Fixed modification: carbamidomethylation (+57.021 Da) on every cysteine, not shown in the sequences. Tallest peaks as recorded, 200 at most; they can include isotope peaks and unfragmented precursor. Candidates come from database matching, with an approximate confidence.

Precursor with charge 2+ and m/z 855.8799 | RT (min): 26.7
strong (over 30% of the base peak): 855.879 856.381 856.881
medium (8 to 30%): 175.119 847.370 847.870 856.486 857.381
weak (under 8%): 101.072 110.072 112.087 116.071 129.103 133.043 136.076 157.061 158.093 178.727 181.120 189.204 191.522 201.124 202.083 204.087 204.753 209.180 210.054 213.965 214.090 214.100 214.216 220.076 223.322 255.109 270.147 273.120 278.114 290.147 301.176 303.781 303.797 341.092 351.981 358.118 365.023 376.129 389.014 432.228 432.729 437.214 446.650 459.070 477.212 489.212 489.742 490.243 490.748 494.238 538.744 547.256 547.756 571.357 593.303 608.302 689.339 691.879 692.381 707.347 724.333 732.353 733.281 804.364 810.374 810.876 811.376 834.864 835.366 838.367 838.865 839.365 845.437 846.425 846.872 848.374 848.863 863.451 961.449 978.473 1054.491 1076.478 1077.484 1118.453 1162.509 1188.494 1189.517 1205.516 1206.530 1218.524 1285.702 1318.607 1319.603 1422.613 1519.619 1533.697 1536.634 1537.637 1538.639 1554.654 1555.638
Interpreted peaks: y1 +R = 175.119, y2 +D = 290.147, y3 +F = 437.214, y4 +G = 494.238, y5 +V = 593.303, y6 +N = 707.347, y7 +R = 863.451, y7²⁺ = 432.228, y8 +D = 978.473, y8²⁺ = 489.742, y9²⁺ +D = 547.256, y12²⁺ +QLE = 732.353, b3 +CSQ = 376.129, b4 +L = 489.212, b6 +ED = 733.281, b9 +DRN = 1118.453, b13 = 1536.634, y1-NH3 = 158.093, y2-NH3 = 273.120, y4-NH3 = 477.212, y6-H2O = 689.339, y7-H2O = 845.437, y7-NH3 = 846.425, y8-NH3 = 961.449, y9-NH3 = 1076.478, y9-NH3²⁺ = 538.744, y10-NH3 = 1205.516, y11-NH3 = 1318.607, y13-NH3 = 1533.697, b3-H2O = 358.118, b13-NH3 = 1519.619, a1 = 133.043, a2 = 220.076, p-H2O²⁺ = 846.872, p-NH3²⁺ = 847.370, p²⁺ = 855.879, Imm-Q = 101.072, Imm-R-NH3 = 112.087, y7²⁺ 13C = 432.729, y8²⁺ 13C = 490.243, y8²⁺ 13C2 = 490.748, y9²⁺ 13C = 547.756, p-NH3²⁺ 13C = 847.870, p-NH3²⁺ 13C2 = 848.374, p²⁺ 13C = 856.381, p²⁺ 13C2 = 856.881, p²⁺ 13C3 = 857.381, y9-NH3 13C = 1077.484, y11-NH3 13C = 1319.603, b13 13C = 1537.637, b13 13C2 = 1538.639
Candidate peptides:
1. CSQLEDDRNVGFDR (confidence 0.99)
Modifications: only the fixed ones
Chemical formula: C68H107N23O27S
Theoretical neutral mass: 1709.7427 Da
Error: +1.5 ppm
Backbone bonds with an ion: 12 of 13
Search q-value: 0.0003
Protein: ZP domain-containing protein-like isoform X1 (LOC116301747, A0A6P8IIX6)
Measured neutral mass: 1709.745 Da
Cleavage: one end was not made by the enzyme

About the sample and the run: Origin (species): Actinia fragacea. Conditions of this sample: extract: SDT buffer protein extract, trypsin digest. Enzymatic digestion was performed using trypsin. How were the spectra acquired? On Q Exactive HF, using HCD.